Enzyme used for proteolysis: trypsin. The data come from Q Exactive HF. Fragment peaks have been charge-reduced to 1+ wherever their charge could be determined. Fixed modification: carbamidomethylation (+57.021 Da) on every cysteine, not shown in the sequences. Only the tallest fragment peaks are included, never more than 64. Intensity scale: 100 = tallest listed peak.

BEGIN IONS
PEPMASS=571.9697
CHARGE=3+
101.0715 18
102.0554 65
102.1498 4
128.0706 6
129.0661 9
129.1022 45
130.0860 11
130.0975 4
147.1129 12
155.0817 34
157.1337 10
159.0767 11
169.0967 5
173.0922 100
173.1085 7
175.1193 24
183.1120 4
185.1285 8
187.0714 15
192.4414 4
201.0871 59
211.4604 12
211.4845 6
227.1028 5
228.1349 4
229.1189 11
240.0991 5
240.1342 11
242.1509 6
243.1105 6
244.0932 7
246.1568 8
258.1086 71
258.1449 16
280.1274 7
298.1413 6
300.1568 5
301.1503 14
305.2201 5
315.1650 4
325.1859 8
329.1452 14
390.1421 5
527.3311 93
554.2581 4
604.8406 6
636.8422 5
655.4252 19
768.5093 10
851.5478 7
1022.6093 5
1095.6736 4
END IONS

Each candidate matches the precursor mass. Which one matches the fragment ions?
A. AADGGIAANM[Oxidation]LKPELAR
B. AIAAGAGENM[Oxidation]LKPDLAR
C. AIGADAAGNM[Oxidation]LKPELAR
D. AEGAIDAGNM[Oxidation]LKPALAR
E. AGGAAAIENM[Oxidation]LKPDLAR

Candidate D. Matched b and y fragment ions: 3 for A, 3 for B, 4 for C, 9 for D and 3 for E.

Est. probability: 0.99
Assignments:
  175.1193 y1
  246.1568 y2
  527.3311 y5
  655.4252 y6
  768.5093 y7
  636.8422 y12²⁺
  201.0871 b2
  258.1086 b3
  329.1452 b4
  851.5478 y8-CH4SO
  1022.6093 y10-CH4SO
  604.8406 y12-CH4SO²⁺
  240.0991 b3-H2O
  173.0922 a2
  301.1503 a4
  101.0715 GA-CO internal
  129.0661 GA internal
  157.1337 AI-CO internal
  159.0767 EG-CO internal
  169.0967 PA internal
  185.1285 AI internal
  187.0714 EG internal
  229.1189 ID internal
  242.1509 GAI internal
  243.1105 AGN internal
  244.0932 DAG internal
  300.1568 AID internal
  390.1421 AGNM[Oxidation] internal
  102.0554 immonium E